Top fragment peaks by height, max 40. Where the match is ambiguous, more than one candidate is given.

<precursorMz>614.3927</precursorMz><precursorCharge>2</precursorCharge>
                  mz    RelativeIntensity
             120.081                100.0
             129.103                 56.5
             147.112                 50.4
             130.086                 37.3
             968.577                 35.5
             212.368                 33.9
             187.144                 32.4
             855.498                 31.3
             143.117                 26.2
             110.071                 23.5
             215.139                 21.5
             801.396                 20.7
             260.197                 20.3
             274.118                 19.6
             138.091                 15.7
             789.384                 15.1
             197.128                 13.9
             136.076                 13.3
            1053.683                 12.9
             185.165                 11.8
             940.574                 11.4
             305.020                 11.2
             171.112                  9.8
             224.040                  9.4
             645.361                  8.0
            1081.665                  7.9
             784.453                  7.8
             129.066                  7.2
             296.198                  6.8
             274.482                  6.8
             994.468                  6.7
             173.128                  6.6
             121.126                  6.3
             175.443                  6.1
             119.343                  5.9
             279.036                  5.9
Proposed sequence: IRLTTAQALIK - high, 90%
Chemical formula: C55H102N16O15; Calculated monoisotopic mass: 1226.7711 Da; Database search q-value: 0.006; Protein's organism: Bacillus subtilis; Precursor neutral mass: 1226.771 Da; Residues the ladder does not order: I1-Q7
Ions assigned: 129.103 y1-H2O, 147.112 y1, 130.086 y1-NH3, 968.577 b9, 855.498 b8, 260.197 y2, 940.574 y9-H2O, 1081.665 b10, 784.453 b7

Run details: Derived from Bacillus subtilis subsp. subtilis str. 168. The sample: strain: 168. The proteins underwent trypsin digestion. Instrument used: Q Exactive.